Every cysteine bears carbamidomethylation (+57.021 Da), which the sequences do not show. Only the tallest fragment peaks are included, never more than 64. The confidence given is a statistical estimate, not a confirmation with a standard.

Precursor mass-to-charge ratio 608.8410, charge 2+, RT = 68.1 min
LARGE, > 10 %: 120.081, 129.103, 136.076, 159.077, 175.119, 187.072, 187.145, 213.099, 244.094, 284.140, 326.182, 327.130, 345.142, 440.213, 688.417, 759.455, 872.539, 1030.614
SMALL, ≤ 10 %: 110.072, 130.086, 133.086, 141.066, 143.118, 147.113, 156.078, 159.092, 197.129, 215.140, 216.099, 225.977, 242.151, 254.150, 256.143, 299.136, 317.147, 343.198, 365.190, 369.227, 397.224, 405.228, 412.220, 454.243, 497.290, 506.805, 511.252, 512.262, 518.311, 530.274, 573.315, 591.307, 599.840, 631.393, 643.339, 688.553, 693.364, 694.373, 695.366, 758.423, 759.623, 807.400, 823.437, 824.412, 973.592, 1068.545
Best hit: DAGTIAGLIVMR
Certainty: secure
Mods: none
Chemical formula: C52H93N15O16S
Intensity explained: 60%
Cleavages seen: 9 of 11
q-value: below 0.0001
Observed mass: 1215.667 Da
Residues whose order the peaks leave open: D1-A2, V10-M11
Fragment annotation: 759.455 y7, 688.417 y6, 872.539 y8, 327.130 b4-H2O, 187.145 internal TI-CO, 159.077 a2, 1030.614 y10, 187.072 b2, 175.119 y1, 345.142 b4, 440.213 b5-H2O, 244.094 b3, 518.311 y4, 215.140 internal TI, 405.228 y3, 973.592 y9, 511.252 b6-H2O, 343.198 internal AGTI, 599.840 parent-H2O²⁺, 197.129 internal TI-H2O, 317.147 a4, 631.393 y5, 242.151 internal IAG, 506.805 y10-H2O²⁺, 216.099 a3

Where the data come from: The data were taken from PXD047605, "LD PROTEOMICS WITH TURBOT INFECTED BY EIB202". Sample origin: Scophthalmus maximus. Experimental condition: material: liver lipid droplets; time: 48 hours post-injection; treatment: PBS injection (control). Proteins were subjected to digestion with trypsin. Precursors were fragmented using HCD; instrument: Q Exactive HF.